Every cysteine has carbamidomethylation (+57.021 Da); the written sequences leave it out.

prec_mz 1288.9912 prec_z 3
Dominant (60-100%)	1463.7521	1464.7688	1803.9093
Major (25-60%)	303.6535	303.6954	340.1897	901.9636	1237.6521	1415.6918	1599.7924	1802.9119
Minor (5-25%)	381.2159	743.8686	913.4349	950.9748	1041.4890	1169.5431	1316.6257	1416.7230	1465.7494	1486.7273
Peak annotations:
| m/z | ion |
|---|---|
| 381.2159 | y3 |
| 743.8686 | b13 2+ |
| 901.9636 | y16 2+ |
| 913.4349 | b8 |
| 1041.4890 | b9 |
| 1169.5431 | b10 |
| 1237.6521 | y11 |
| 1316.6257 | b11 |
| 1415.6918 | b12 |
| 1463.7521 | y13 |
| 1486.7273 | b13 |
| 1599.7924 | b14 |
| 1802.9119 | y16 |
| 1803.9093 | y16 isotope |
Sequences that fit: {"LNRDDDAIQQFVAITQAYPELPEPYNNLAALYAK": "90%"}
Chemical formula: C175H266N44O55 | Monoisotopic mass: 3863.9370 Da | Precursor mass error: +3.8 ppm | Share of listed intensity explained: 65% | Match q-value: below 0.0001 | Order not shown by the fragments: L1-I8, T15-Y18, P19-L21, P22-E23, P24-L31, Y32-K34

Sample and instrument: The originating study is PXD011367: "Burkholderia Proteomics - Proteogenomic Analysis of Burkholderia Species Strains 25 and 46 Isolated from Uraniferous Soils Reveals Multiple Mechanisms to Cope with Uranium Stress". Taxonomy: Burkholderia sp. H5.7(2011). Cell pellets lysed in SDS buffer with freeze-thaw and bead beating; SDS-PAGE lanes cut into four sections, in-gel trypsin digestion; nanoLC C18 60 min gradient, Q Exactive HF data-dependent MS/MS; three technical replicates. Recorded for this sample: strain: SRS-46; genome: SAMN08567954; material: cells; treatment: uranyl nitrate; dose: 1000 µM uranium; time: 1 day; medium: 4 M medium with 0.04% yeast extract. Proteolytic enzyme: trypsin.